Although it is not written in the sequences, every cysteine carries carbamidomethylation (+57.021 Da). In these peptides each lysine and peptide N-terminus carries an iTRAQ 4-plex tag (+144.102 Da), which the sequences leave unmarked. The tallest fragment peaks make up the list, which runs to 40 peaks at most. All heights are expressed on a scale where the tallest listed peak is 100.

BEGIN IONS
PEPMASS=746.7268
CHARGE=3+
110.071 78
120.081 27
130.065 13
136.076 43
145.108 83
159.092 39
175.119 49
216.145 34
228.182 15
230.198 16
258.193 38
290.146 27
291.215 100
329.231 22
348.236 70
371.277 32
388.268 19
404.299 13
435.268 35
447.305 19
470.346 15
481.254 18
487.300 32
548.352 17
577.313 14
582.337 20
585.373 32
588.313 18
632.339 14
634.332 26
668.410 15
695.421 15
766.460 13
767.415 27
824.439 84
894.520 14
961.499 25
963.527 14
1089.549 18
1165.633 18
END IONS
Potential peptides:
1. IIVDTYGGWGAHGGGAFSGK [0.90]
PTMs: only the fixed ones
Monoisotopic mass: 2237.1473 Da
Precursor mass error: +5.0 ppm
Matched intensity: 68%
Backbone bonds with an ion: 13 of 19
Measured neutral mass: 2237.159 Da
Marked peaks: 291.22 [y1] | 348.24 [y2] | 435.27 [y3] | 582.34 [y4] | 767.42 [y7] | 824.44 [y8] | 961.50 [y9] | 481.25 [y9²⁺] | 1089.55 [y11] | 258.19 [b1] | 371.28 [b2] | 470.35 [b3] | 585.37 [b4] | 963.53 [b8] | 668.41 [b5-H2O] | 230.20 [a1] | 110.07 [immonium H] | 120.08 [immonium F] | 136.08 [immonium Y] | 159.09 [immonium W] | 145.11 [cleaved tag]

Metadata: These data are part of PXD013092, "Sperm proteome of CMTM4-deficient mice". The origin of the sample is Mus musculus. Digestion enzyme: trypsin. Measured on Q Exactive.